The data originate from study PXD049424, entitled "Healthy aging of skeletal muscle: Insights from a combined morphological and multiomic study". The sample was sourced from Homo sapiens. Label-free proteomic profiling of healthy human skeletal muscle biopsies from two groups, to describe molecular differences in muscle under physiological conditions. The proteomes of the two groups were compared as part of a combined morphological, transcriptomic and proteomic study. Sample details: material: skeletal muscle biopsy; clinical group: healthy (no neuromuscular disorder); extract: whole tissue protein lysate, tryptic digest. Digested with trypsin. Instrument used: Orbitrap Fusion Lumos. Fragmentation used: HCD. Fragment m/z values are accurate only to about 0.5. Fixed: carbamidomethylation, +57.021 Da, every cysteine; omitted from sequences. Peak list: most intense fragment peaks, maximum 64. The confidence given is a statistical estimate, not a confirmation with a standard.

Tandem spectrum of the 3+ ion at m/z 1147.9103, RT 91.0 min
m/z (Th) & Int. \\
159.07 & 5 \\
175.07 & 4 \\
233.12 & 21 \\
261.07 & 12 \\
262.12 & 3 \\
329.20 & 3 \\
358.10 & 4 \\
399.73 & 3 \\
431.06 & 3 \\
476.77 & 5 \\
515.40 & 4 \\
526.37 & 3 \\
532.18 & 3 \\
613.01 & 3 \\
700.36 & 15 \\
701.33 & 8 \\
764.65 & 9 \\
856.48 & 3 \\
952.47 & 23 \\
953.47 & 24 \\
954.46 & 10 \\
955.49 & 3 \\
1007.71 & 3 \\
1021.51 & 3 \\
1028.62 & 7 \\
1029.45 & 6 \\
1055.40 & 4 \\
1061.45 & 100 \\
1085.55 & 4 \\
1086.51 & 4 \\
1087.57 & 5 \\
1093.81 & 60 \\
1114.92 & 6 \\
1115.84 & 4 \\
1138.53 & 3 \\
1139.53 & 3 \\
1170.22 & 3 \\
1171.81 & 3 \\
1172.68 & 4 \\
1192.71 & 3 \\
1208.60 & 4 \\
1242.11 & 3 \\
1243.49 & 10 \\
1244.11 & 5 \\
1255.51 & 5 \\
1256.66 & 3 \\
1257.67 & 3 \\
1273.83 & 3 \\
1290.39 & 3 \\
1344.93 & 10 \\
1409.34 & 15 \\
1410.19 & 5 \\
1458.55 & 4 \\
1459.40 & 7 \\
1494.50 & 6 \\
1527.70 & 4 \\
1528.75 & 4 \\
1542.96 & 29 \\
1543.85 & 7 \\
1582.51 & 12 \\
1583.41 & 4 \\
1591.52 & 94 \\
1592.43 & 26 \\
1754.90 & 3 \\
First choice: no reliable match